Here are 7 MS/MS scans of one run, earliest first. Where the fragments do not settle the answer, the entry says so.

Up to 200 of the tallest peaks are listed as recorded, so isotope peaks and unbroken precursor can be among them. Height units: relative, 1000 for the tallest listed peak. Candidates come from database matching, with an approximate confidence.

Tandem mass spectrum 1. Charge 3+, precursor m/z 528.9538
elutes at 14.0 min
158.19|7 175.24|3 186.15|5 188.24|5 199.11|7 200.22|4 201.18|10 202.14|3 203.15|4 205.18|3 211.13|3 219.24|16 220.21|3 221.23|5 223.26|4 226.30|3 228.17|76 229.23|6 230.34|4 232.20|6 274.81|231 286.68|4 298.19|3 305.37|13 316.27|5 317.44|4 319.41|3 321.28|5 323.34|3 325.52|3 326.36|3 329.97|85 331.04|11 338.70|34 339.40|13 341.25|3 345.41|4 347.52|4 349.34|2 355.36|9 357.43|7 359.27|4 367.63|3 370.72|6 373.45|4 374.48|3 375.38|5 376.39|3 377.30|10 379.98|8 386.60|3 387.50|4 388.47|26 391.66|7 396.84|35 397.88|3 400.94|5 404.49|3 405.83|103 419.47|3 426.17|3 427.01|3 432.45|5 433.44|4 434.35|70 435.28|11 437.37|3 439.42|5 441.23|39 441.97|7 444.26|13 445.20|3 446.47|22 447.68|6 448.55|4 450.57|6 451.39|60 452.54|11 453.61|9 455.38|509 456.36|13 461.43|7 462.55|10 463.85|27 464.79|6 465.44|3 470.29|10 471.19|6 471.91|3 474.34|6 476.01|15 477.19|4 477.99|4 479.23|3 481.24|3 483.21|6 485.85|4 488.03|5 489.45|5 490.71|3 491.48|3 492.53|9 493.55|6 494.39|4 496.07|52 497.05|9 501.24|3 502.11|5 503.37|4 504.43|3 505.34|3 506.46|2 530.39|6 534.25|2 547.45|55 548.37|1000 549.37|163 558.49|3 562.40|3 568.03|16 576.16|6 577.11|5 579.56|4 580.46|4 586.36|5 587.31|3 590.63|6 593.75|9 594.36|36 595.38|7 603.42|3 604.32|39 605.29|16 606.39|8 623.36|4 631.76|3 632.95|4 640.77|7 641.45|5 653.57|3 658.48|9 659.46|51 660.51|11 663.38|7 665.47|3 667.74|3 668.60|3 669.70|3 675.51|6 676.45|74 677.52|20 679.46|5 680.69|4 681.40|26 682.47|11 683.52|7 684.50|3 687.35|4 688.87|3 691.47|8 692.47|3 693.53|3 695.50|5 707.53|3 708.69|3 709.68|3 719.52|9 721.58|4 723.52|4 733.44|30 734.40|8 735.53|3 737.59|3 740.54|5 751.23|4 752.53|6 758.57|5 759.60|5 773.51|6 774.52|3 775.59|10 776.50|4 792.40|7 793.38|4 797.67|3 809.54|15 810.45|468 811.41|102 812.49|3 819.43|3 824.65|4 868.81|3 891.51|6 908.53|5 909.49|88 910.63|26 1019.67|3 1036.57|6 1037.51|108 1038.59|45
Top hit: (+304.21)-EC(+57.02)SEVQPK(+304.21) (secure, 99%)
Identified fragments: 274.81 = y2 2+ | 329.97 = y3-H2O 2+ | 338.70 = y3 2+ | 388.47 = y4 2+ | 396.84 = b4-H2O 2+ | 405.83 = b4 2+ | 434.35 = b1 | 435.28 = b1 M+1 | 446.47 = b5-H2O 2+ | 451.39 = y1 | 452.54 = y1 M+1 | 455.38 = b5 2+ | 548.37 = y2 | 549.37 = y2 M+1 | 594.36 = b2 | 595.38 = b2 M+1 | 659.46 = y3-NH3 | 660.51 = y3-NH3 M+1 | 676.45 = y3 | 677.52 = y3 M+1 | 681.40 = b3 | 682.47 = b3 M+1 | 810.45 = b4 | 811.41 = b4 M+1 | 909.49 = b5 | 910.63 = b5 M+1 | 1037.51 = b6 | 1038.59 = b6 M+1

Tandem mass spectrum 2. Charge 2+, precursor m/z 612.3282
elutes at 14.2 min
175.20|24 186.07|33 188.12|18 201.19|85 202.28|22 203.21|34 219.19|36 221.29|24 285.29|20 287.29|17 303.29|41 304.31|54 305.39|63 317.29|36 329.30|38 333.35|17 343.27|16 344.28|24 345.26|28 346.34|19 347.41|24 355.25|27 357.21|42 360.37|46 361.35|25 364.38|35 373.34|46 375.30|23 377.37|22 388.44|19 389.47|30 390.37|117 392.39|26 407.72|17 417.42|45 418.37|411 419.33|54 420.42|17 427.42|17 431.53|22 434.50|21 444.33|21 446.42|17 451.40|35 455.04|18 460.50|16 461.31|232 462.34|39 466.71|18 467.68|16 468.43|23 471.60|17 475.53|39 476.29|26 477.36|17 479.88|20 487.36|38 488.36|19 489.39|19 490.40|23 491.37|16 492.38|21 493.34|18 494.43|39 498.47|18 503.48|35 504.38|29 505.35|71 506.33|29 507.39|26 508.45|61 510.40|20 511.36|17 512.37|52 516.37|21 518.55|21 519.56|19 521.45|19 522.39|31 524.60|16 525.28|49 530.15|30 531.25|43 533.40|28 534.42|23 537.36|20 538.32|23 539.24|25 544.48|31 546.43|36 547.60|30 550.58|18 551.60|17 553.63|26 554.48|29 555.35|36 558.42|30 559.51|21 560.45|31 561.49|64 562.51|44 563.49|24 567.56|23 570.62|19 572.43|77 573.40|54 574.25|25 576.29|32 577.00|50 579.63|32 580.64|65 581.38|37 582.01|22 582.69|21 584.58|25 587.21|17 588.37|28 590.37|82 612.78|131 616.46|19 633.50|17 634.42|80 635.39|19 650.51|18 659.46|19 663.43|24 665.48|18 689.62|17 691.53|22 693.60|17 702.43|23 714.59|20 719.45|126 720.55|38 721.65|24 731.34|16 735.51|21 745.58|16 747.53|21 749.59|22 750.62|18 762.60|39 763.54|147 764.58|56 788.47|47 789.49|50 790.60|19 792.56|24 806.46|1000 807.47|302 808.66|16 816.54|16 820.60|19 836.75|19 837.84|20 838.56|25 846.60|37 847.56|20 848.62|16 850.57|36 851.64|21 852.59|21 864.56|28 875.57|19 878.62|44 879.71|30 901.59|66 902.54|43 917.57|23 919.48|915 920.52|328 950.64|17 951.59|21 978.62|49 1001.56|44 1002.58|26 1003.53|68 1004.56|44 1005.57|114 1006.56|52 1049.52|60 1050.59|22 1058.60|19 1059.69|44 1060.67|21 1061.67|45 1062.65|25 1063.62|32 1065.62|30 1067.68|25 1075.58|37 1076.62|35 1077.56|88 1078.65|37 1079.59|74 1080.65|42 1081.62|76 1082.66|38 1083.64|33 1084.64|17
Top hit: (+304.21)-ISEETNAR (secure, 99%)
Identified fragments: 175.20 = y1 | 390.37 = a1 | 418.37 = b1 | 419.33 = b1 M+1 | 461.31 = y4 | 462.34 = y4 M+1 | 487.36 = b2-H2O | 505.35 = b2 | 506.33 = b2 M+1 | 590.37 = y5 | 634.42 = b3 | 635.39 = b3 M+1 | 719.45 = y6 | 720.55 = y6 M+1 | 763.54 = b4 | 764.58 = b4 M+1 | 788.47 = y7-H2O | 806.46 = y7 | 807.47 = y7 M+1 | 864.56 = b5 | 978.62 = b6 | 1049.52 = b7 | 1050.59 = b7 M+1

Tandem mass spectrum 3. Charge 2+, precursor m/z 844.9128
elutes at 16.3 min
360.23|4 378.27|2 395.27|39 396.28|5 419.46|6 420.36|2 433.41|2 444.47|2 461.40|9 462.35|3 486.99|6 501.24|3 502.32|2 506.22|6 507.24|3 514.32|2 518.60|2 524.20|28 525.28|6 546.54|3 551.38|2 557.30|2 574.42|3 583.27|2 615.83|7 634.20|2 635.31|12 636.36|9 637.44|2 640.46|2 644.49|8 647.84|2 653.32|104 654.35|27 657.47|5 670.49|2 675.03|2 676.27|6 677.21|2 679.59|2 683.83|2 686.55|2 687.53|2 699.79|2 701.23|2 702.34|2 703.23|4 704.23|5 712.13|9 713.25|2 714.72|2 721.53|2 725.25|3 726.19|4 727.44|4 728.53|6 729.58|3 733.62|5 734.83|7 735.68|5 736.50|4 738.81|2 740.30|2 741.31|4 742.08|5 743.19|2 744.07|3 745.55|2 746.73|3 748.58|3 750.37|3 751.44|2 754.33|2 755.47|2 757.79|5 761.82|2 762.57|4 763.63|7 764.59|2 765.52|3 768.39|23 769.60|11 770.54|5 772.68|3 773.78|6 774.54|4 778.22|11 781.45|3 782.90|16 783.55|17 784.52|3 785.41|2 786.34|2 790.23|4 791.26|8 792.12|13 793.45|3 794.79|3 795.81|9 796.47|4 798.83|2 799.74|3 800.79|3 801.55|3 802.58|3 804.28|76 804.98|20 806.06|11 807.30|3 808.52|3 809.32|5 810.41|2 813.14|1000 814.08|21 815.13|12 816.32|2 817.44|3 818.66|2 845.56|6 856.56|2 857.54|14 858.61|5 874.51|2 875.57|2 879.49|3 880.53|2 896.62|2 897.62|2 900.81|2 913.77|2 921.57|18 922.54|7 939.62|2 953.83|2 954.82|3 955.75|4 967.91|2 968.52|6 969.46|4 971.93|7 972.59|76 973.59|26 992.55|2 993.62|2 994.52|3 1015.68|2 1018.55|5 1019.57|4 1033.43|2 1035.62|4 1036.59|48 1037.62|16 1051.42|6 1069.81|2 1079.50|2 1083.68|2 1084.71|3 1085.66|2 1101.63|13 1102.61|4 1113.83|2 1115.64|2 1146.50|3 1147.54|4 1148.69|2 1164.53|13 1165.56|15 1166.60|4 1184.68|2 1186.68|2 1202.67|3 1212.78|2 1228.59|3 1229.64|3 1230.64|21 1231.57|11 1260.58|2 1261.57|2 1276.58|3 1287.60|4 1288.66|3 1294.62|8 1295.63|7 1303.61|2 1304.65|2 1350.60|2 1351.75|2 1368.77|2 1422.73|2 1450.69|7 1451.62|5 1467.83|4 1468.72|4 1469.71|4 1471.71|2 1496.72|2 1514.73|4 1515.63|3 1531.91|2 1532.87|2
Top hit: (+304.21)-RLM(+15.99)AEDEEGYR (probable, 90%)
Identified fragments: 395.27 = y3 | 396.28 = y3 M+1 | 524.20 = y4 | 525.28 = y4 M+1 | 653.32 = y5 | 654.35 = y5 M+1 | 768.39 = y6 | 1036.59 = b6 | 1037.62 = b6 M+1

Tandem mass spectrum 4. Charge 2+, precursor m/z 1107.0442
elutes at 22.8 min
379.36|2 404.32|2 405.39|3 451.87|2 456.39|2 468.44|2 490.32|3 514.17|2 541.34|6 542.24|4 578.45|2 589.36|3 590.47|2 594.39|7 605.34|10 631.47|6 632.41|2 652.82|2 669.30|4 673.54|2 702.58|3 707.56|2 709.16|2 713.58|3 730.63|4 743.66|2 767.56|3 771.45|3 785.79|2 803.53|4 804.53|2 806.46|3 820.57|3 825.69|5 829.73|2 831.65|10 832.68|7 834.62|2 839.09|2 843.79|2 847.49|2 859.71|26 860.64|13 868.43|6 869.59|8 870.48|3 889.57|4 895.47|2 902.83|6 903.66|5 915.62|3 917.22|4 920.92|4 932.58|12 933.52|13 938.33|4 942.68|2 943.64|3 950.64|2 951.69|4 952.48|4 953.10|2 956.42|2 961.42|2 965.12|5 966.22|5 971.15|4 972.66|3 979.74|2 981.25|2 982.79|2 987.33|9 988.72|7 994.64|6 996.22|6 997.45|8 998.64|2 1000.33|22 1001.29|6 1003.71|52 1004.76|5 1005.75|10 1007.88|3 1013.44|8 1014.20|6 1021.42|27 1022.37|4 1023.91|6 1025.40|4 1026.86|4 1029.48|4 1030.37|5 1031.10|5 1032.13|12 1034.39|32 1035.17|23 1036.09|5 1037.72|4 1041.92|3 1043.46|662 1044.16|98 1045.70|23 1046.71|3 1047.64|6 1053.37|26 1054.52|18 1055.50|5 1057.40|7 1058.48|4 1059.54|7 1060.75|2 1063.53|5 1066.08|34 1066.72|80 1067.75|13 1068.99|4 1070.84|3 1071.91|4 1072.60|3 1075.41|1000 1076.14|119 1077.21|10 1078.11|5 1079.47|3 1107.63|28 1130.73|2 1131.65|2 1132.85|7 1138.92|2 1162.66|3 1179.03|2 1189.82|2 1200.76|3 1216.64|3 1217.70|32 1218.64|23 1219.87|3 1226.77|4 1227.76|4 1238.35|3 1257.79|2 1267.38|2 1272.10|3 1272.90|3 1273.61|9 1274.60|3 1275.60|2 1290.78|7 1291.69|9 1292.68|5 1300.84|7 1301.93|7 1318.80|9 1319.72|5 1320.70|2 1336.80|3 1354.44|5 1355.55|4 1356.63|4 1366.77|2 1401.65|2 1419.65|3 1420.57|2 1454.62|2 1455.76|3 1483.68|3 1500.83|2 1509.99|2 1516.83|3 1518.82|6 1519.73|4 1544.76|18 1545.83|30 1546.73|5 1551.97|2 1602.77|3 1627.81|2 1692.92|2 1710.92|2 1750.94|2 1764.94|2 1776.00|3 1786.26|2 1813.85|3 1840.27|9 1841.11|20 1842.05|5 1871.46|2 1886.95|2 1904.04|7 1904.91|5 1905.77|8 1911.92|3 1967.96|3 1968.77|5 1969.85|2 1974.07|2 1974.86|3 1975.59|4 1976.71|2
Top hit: (+304.21)-VARVEQTETPEM(+15.99)M(+15.99)EAR (uncertain, 60%)
Identified fragments: 859.71 = b5 | 860.64 = b5 M+1 | 1217.70 = b8 | 1218.64 = b8 M+1

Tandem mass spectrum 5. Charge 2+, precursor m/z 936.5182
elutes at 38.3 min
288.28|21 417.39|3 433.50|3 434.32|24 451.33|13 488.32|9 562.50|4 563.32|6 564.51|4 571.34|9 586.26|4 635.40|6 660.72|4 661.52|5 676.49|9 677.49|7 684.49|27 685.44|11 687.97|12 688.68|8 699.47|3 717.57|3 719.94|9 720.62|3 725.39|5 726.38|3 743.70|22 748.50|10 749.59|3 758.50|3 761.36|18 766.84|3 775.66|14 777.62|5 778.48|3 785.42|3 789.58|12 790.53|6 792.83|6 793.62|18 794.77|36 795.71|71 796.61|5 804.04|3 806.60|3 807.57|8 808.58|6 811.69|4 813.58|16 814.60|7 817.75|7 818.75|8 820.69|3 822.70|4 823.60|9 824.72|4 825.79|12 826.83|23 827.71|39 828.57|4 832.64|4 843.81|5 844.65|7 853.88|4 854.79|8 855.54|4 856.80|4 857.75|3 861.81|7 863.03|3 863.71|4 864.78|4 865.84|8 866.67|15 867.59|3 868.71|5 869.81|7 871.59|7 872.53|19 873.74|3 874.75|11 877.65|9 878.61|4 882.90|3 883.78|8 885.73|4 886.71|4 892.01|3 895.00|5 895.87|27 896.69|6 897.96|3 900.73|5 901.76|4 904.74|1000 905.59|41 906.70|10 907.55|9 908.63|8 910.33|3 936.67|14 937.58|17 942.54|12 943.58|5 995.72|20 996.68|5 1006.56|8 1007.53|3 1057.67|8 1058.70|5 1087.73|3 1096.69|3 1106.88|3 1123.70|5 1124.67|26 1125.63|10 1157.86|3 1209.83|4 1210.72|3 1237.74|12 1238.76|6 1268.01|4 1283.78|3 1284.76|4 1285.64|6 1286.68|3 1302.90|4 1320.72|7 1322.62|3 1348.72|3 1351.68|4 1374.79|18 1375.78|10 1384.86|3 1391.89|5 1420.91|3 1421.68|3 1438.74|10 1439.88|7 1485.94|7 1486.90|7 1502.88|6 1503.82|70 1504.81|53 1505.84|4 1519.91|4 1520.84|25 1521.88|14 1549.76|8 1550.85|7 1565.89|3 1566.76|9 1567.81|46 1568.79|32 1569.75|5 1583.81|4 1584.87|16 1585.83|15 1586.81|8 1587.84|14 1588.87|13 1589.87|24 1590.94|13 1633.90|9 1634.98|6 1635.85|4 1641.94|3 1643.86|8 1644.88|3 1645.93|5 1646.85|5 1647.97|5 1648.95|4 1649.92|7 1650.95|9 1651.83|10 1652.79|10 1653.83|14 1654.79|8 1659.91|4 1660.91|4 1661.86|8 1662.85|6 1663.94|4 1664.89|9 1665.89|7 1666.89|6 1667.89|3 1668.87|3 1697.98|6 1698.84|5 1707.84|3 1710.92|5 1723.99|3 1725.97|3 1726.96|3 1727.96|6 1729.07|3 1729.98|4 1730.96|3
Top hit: (+304.21)-EK(+304.21)EELM(+15.99)AELR (probable, 90%)
Identified fragments: 288.28 = y2 | 434.32 = b1 | 995.72 = b3 | 996.68 = b3 M+1 | 1124.67 = b4 | 1125.63 = b4 M+1 | 1567.81 = b8-NH3 | 1568.79 = b8-NH3 M+1

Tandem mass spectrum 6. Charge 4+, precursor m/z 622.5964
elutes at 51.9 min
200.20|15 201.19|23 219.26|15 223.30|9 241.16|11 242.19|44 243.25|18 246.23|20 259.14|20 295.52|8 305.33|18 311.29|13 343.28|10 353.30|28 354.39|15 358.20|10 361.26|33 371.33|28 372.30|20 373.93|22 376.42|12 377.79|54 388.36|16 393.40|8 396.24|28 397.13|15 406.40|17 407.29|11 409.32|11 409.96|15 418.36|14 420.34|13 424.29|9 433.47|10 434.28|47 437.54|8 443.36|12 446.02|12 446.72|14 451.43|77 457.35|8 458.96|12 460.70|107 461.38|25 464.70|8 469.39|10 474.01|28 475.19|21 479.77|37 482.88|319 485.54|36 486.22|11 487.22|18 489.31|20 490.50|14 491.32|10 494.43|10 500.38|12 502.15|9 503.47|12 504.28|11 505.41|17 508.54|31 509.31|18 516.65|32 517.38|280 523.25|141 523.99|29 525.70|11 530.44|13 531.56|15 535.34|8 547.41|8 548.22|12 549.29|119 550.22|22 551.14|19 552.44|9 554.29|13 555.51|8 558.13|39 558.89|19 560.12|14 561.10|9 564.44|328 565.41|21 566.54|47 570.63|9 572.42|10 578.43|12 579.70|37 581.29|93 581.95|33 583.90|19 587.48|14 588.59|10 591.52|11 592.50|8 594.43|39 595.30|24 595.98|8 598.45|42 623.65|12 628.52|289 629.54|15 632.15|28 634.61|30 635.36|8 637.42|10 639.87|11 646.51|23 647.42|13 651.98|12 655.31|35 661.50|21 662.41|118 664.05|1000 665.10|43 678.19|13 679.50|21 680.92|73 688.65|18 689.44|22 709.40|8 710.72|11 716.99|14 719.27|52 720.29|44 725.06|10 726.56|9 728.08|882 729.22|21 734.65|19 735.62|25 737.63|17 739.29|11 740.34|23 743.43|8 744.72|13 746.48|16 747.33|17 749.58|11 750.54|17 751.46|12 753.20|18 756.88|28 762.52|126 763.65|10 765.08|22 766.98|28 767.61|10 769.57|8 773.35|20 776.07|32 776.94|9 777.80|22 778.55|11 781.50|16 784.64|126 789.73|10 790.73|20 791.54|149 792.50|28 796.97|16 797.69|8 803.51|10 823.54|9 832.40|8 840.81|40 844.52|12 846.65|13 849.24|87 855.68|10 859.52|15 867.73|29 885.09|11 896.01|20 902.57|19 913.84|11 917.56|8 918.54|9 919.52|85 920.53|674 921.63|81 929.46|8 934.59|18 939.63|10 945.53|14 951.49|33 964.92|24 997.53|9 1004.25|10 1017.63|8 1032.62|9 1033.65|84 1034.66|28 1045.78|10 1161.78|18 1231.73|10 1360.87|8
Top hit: (+304.21)-EDLEELQAQYPIRFK(+304.21) (secure, 99%)
Identified fragments: 377.79 = y3 2+ | 451.43 = y1 | 482.88 = y5 2+ | 517.38 = b6 2+ | 549.29 = b2 | 550.22 = b2 M+1 | 564.44 = y6 2+ | 581.29 = b7 2+ | 598.45 = y2 | 628.52 = y7 2+ | 662.41 = b3 | 664.05 = y8 2+ | 680.92 = b9 2+ | 728.08 = y9 2+ | 762.52 = b10 2+ | 784.64 = y10 2+ | 791.54 = b4 | 792.50 = b4 M+1 | 849.24 = y11 2+ | 920.53 = b5 | 921.63 = b5 M+1 | 1033.65 = b6 | 1034.66 = b6 M+1

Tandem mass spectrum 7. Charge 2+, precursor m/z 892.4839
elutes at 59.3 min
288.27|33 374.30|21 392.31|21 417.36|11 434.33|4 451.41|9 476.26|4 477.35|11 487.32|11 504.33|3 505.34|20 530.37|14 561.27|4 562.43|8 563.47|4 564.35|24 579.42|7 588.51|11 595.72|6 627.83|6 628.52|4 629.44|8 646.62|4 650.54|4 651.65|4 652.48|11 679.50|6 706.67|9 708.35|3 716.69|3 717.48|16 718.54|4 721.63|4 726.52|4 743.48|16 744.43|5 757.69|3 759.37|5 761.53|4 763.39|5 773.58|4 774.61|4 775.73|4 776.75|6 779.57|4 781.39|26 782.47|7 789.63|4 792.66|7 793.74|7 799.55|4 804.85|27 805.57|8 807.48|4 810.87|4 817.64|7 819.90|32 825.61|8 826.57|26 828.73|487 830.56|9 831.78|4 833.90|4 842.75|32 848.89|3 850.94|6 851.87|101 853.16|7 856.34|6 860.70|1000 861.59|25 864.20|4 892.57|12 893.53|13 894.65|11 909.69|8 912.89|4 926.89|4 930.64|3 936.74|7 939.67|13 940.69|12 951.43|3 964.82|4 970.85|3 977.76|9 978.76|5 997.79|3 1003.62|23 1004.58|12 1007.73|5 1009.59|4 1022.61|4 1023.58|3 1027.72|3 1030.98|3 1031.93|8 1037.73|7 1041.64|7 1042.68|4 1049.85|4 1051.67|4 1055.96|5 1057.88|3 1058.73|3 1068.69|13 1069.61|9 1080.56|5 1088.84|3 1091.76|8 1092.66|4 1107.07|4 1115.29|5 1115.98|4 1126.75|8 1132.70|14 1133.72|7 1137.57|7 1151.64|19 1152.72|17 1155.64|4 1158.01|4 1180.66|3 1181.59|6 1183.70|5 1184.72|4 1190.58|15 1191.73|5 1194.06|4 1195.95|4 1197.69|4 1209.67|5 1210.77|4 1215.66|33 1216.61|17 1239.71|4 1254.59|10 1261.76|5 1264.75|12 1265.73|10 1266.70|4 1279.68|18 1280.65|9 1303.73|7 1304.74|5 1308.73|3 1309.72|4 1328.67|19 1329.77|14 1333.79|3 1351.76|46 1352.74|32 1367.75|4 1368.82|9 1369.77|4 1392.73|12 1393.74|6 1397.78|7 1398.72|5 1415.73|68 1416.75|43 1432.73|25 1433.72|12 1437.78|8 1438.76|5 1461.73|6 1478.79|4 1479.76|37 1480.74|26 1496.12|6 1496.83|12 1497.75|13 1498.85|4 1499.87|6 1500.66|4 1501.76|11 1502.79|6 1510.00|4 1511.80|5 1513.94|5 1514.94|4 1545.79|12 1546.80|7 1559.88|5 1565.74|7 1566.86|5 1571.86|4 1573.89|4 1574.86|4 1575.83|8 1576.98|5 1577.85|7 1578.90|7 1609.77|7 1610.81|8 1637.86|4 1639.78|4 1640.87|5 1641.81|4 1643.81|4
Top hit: (+304.21)-SIM(+15.99)ELM(+15.99)NVLELR (probable, 90%)
Identified fragments: 288.27 = y2 | 392.31 = b1 | 781.39 = b4 | 782.47 = b4 M+1 | 1003.62 = y8 | 1004.58 = y8 M+1 | 1479.76 = b10-NH3 | 1480.74 = b10-NH3 M+1

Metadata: organism=Rattus rattus. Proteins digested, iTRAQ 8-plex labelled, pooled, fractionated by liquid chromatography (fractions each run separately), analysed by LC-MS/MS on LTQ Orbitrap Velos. The sample: material: INS-1E insulinoma cells; strain: INS-1E. The proteins had been digested by trypsin. Mass spectrometer: LTQ Orbitrap Velos. Fragmentation method: CID. Fragment m/z values are accurate only to about 0.5.